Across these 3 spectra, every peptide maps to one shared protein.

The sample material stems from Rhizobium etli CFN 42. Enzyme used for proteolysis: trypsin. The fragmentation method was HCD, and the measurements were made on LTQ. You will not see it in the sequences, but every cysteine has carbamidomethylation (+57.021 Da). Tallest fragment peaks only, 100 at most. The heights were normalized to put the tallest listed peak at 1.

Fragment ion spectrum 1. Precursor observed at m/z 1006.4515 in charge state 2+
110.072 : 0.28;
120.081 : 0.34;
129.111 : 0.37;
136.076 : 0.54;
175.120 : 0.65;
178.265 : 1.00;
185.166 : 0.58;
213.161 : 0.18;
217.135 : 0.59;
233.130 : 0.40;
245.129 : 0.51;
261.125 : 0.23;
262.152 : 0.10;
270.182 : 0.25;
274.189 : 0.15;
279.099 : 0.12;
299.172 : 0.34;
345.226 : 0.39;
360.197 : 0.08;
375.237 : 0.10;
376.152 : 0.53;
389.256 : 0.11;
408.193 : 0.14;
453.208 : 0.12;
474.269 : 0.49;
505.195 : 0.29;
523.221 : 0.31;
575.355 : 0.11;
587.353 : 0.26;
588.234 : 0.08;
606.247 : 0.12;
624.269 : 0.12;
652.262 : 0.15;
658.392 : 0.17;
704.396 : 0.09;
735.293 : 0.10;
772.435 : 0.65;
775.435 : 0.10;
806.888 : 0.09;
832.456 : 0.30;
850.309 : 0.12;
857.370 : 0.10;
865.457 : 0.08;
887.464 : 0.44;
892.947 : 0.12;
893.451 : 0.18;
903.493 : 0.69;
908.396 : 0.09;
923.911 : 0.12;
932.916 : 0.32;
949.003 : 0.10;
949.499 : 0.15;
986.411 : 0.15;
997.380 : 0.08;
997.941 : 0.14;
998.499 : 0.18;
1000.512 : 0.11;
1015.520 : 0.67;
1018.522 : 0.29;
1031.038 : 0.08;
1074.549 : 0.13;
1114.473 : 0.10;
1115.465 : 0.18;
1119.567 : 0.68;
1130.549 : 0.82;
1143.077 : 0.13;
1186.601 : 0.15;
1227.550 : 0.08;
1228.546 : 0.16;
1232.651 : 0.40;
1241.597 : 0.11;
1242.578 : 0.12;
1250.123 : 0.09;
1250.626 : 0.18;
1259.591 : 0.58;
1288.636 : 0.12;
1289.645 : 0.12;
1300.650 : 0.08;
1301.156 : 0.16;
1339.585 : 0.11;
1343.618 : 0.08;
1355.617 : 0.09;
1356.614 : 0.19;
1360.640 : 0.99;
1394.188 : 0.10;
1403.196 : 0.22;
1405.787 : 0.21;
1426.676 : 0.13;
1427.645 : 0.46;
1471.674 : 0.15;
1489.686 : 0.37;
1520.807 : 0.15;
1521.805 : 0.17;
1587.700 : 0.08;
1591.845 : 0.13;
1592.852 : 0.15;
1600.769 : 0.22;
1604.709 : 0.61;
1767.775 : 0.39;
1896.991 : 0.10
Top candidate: FPYDETEDQDNAIEAVR
Confidence: 99%
Annotated peaks:
120.081  Imm-F
136.076  Imm-Y
175.120  y1
217.135  a2
233.130  internal PY-CO
245.129  b2
261.125  internal PY
274.189  y2
279.099  internal YD
299.172  internal NAI
345.226  y3
376.152  internal PYD
408.193  b3
474.269  y4
505.195  internal PYDE
523.221  b4
587.353  y5
606.247  internal PYDET
624.269  a5
652.262  b5
658.392  y6
772.435  y7
887.464  y8
923.911  y16-H2O²⁺
932.916  y16²⁺
997.380  b8
997.941  parent-NH3²⁺
998.499  y9-NH3
1015.520  y9
1130.549  y10
1259.591  y11
1343.618  y12-NH3
1360.640  y12
1471.674  y13-H2O
1489.686  y13
1604.709  y14
1767.775  y15

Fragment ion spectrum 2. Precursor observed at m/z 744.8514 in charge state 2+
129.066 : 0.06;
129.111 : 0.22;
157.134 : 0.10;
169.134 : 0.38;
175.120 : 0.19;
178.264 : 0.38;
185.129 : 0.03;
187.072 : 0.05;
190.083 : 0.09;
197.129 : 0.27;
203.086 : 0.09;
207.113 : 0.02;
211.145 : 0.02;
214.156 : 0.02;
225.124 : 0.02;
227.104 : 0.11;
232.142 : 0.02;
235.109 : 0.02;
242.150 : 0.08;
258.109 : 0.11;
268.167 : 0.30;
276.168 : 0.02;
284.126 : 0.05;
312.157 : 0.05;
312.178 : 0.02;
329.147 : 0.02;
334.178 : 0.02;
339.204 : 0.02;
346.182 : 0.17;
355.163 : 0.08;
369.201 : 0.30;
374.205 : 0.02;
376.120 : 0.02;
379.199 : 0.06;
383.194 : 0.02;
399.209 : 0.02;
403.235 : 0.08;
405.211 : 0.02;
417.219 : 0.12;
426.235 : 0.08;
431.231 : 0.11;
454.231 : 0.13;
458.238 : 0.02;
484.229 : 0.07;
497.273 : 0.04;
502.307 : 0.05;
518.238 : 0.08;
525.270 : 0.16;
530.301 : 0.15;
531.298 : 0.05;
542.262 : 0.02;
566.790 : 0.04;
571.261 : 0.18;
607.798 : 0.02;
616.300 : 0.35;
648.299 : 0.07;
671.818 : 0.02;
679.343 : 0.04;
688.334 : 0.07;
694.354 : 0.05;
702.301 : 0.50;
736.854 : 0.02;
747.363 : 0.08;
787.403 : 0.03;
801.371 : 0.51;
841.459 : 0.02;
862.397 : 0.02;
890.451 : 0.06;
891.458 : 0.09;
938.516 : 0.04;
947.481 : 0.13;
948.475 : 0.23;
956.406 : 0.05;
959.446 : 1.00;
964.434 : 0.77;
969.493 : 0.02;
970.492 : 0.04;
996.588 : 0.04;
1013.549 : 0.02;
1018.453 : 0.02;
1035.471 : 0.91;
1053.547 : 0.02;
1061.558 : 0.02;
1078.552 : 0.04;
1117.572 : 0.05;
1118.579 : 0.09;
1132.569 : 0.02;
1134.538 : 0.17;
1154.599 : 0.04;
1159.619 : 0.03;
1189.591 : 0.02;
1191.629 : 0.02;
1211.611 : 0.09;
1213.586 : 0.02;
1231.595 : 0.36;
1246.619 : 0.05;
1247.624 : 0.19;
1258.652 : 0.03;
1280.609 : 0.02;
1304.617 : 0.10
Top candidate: AGEPVAYVMSDGHR
Confidence: 99%
Annotated peaks:
129.066  b2
169.134  internal PV-CO
175.120  y1
187.072  internal GE
197.129  internal PV
207.113  internal AY-CO
227.104  internal EP
235.109  internal AY
258.109  b3
268.167  internal PVA
284.126  internal GEP
312.178  y2
334.178  internal VAY
355.163  b4
369.201  y3
383.194  internal GEPV
426.235  a5
431.231  internal PVAY
454.231  b5
484.229  y4
497.273  a6
518.238  y9²⁺
525.270  b6
530.301  internal PVAYV
571.261  y5
616.300  y11²⁺
671.818  y12-H2O²⁺
688.334  b7
702.301  y6
787.403  b8
801.371  y7
964.434  y8
1018.453  y9-NH3
1035.471  y9
1134.538  y10
1213.586  y11-H2O
1231.595  y11

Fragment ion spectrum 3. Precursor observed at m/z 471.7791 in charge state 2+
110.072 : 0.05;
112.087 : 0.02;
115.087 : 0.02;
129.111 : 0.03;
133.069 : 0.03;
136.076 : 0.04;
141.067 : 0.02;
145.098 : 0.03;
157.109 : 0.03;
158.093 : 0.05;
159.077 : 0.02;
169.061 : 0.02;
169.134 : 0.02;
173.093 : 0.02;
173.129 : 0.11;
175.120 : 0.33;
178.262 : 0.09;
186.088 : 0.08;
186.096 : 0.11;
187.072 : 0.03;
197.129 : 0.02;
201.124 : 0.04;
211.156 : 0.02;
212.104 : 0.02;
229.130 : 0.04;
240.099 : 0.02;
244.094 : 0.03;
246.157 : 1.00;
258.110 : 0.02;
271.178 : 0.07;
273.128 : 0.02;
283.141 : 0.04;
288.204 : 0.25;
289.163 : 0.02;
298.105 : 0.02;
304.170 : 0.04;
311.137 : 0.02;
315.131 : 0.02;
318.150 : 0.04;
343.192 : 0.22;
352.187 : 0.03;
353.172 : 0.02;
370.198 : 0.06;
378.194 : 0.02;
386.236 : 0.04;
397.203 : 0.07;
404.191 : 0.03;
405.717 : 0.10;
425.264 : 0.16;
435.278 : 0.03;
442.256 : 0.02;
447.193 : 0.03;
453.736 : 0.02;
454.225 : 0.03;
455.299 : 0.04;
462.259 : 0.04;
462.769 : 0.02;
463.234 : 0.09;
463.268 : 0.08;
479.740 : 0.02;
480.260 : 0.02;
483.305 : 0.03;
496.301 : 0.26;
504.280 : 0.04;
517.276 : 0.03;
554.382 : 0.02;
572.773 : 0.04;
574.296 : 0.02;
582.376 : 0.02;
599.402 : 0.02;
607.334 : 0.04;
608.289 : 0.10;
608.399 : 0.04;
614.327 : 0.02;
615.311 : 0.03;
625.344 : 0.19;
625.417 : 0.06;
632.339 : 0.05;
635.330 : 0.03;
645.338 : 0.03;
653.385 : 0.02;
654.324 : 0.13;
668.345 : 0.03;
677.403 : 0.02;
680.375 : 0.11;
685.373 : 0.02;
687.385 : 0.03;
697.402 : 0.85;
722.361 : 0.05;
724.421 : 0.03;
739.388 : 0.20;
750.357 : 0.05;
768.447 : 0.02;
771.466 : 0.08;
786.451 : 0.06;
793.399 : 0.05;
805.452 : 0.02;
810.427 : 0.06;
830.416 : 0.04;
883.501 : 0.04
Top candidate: RVINVDAR
Confidence: 99%
Annotated peaks:
112.087  Imm-R-NH3
157.109  y1-H2O
158.093  y1-NH3
175.120  y1
229.130  y2-NH3
246.157  y2
463.268  parent-NH3²⁺
483.305  b4
554.382  a5
574.296  y5
582.376  b5
680.375  b6-NH3
687.385  y6
697.402  b6
768.447  b7
786.451  y7

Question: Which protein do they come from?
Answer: Transcription-repair-coupling factor (mfd, Q2K8F7).

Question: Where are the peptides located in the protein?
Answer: AGEPVAYVMSDGHR (37-50), RVINVDAR (364-371), FPYDETEDQDNAIEAVR (620-636).

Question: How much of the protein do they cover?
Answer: 3%, that is 39 of 1167 residues.